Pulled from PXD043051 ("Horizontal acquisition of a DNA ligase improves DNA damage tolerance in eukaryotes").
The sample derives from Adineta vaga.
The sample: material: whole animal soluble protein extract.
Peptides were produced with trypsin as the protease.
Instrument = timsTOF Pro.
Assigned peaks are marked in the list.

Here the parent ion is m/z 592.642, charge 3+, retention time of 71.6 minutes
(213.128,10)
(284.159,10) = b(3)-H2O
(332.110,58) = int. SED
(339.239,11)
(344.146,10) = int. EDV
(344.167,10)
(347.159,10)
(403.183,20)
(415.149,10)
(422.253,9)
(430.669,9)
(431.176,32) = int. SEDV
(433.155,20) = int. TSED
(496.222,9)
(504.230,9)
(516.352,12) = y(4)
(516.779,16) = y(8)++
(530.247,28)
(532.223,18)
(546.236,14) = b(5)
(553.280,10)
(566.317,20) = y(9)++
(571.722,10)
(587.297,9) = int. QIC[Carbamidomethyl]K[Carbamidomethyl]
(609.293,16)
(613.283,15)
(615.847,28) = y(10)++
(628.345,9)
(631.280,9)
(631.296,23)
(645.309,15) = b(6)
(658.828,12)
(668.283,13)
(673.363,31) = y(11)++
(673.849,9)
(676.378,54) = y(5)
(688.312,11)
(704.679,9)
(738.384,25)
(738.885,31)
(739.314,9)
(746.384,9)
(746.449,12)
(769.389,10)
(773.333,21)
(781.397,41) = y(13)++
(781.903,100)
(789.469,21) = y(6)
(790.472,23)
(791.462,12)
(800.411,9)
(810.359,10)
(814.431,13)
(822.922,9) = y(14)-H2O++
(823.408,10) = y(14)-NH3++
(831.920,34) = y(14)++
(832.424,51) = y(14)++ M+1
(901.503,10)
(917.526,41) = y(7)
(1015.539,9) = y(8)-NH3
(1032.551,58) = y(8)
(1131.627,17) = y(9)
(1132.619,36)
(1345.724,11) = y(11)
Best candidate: LTSEDVVDQIC[Carbamidomethyl]K[Carbamidomethyl]LAK 65% or LTSEDVVDQIC[Carbamidomethyl]KLAK[Carbamidomethyl] 5%
These differ only in where the modification sits.
Observed mass: 1774.904 Da